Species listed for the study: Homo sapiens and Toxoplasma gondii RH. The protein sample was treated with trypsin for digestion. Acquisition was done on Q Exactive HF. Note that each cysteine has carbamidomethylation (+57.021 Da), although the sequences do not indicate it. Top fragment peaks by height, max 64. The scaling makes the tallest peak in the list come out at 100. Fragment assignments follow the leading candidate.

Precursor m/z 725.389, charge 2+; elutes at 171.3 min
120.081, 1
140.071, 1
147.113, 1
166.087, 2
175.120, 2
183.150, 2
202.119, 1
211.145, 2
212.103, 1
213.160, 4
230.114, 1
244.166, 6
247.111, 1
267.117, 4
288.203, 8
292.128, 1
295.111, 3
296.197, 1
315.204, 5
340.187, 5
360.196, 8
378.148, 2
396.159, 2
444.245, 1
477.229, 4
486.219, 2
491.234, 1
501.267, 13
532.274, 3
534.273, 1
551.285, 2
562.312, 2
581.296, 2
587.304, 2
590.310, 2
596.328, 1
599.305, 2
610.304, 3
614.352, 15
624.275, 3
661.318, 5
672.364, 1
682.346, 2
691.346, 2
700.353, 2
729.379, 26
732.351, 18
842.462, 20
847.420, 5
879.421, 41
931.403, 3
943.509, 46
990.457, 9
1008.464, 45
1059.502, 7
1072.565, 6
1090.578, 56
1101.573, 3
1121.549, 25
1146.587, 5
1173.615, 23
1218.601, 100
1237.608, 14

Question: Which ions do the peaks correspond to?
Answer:
147.113 → y1
244.166 → y2
315.204 → y3
444.245 → y4
501.267 → y5
614.352 → y6
729.379 → y7
842.462 → y8
943.509 → y9
1090.578 → y10
1237.608 → y11
213.160 → b2
360.196 → b3
1072.565 → y10-H2O
1173.615 → y11-CH4SO
610.304 → y11-H2O^2+
296.197 → b3-CH4SO
378.148 → M(ox)FT-H2O internal
396.159 → M(ox)FT internal
120.081 → Imm-F

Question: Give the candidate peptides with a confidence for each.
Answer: IVM(ox)FTIDIGEAPK (99%)
Probable second peptide in the scan: QTPLEFAEEDLR (2+, m/z 724.36): y1 175.120, b2 230.114, y2 288.203, y4 532.274, y5 661.318, y6 732.351, y7 879.421, y8 1008.464, y9 1121.549, y10 1218.601